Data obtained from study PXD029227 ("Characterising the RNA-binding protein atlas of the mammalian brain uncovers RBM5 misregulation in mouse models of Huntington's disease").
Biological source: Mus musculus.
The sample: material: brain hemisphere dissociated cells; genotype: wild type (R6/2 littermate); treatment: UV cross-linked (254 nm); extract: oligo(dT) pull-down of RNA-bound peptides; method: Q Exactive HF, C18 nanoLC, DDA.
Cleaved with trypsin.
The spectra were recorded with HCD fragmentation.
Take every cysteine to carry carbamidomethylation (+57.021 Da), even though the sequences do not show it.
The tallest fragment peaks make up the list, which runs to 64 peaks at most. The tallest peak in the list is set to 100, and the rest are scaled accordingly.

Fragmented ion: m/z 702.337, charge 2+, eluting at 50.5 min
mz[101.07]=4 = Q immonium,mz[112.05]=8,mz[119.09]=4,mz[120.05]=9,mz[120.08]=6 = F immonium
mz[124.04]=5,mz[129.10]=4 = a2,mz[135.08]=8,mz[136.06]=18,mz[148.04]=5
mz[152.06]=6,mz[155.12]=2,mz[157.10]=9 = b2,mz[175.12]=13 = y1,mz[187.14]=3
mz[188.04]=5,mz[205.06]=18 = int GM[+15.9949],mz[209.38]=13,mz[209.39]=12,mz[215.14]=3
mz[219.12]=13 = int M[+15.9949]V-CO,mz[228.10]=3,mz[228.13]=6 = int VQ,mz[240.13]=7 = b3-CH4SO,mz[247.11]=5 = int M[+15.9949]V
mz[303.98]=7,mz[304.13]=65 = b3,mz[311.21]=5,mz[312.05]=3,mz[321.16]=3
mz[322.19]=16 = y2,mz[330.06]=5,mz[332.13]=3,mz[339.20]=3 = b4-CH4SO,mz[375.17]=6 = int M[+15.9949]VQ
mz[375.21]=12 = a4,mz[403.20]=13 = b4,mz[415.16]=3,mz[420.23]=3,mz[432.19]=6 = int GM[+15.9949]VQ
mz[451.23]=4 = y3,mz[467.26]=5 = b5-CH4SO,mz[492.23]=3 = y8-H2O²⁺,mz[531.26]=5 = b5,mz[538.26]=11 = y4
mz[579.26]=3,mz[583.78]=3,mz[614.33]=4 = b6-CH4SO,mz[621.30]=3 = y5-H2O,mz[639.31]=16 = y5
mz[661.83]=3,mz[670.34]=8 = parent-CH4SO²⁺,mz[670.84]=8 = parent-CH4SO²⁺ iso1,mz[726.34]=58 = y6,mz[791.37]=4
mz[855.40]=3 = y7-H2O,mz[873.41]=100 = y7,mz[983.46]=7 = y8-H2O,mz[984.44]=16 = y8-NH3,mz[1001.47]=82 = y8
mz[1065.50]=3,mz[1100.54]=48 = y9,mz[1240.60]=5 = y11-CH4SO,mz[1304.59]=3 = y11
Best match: VGM[+15.9949]VQFSTSEFR
ID confidence: 99%
Chemical formula: C61H94N16O20S | Calculated mass: 1402.6551 Da | Explained intensity: 80% | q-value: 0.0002 | Neutral mass: 1402.659 Da | Stretches of unproven order: none